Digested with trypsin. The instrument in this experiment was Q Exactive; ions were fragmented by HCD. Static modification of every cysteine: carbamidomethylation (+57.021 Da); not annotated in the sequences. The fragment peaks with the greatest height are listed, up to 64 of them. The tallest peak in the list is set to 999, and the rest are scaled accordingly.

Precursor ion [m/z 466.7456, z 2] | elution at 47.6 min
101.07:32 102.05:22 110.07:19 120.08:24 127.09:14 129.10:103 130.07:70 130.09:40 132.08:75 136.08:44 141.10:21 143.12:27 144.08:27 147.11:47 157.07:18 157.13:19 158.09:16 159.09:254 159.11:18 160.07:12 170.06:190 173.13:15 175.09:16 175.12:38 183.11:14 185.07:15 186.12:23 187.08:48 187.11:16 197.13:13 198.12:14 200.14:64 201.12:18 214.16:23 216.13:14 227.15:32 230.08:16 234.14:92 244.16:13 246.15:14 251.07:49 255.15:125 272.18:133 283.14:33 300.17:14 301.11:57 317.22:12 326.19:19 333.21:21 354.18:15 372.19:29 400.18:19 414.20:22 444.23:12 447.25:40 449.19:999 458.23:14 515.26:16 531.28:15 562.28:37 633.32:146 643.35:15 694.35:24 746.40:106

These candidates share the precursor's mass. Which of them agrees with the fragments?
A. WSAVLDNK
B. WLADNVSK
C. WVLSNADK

Selected: B, WLADNVSK. Counting the matched b and y ions gives 2 for A, 8 for B and 2 for C.

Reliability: 99%
Peak assignments:
immonium W	159.09
y6	633.32
a2	272.18
y7	746.40
y1-H2O	129.10
y2	234.14
int(ADN)	301.11
y1	147.11
y4	447.25
y1-NH3	130.09
y5	562.28
int(LADN)	414.20
y3	333.21
int(ADNV)	400.18
y2-H2O	216.13
precursor-NH3²⁺	458.23
b2	300.17